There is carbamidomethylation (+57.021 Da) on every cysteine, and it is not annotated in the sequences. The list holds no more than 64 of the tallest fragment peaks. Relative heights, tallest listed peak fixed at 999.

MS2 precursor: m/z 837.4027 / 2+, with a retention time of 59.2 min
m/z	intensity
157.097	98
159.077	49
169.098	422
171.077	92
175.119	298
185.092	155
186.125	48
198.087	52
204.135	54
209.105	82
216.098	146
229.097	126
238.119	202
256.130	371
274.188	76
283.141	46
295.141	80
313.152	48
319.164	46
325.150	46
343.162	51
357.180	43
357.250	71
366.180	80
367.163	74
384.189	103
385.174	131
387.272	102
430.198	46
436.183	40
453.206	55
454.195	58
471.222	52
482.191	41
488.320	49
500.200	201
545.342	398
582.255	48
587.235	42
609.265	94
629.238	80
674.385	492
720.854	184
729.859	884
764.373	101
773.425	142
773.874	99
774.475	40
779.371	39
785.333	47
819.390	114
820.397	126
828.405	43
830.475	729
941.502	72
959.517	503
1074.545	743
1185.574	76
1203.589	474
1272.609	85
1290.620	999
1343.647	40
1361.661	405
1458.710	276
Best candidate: GASPASEDEGVEGTLVR, 99%
Calculated mass: 1672.7904 Da; Share of listed intensity explained: 84%; Backbone bonds with an ion: 13 of 16
Identified fragments:
157.097 internal-GV
159.077 internal-AS
169.098 internal-PA
175.119 y1
185.092 internal-SP
198.087 b3-H2O
216.098 b3
238.119 internal-ASP-H2O
256.130 internal-ASP
274.188 y2
295.141 b4-H2O
313.152 b4
343.162 internal-SPAS
366.180 b5-H2O
384.189 b5
385.174 internal-PASE
387.272 y3
453.206 b6-H2O
471.222 b6
488.320 y4
500.200 internal-PASED
545.342 y5
582.255 b7-H2O
674.385 y6
720.854 y14-H2O++
729.859 y14++
764.373 y15-H2O++
828.405 prec-H2O++
830.475 y8
941.502 y9-H2O
959.517 y9
1074.545 y10
1185.574 y11-H2O
1203.589 y11
1272.609 y12-H2O
1290.620 y12
1343.647 y13-H2O
1361.661 y13
1458.710 y14

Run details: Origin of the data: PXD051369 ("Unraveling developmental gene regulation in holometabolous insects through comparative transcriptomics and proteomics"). This sample is of Bombyx mori origin. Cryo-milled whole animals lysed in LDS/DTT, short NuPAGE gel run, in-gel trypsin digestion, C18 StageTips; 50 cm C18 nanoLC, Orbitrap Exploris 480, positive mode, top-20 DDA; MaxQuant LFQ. Conditions of this sample: material: whole animal; time: pupa, day 3 post-pupation; stage: pupa. Proteins were cut into peptides with trypsin. Spectra were acquired by HCD fragmentation; the instrument was Orbitrap Exploris 480.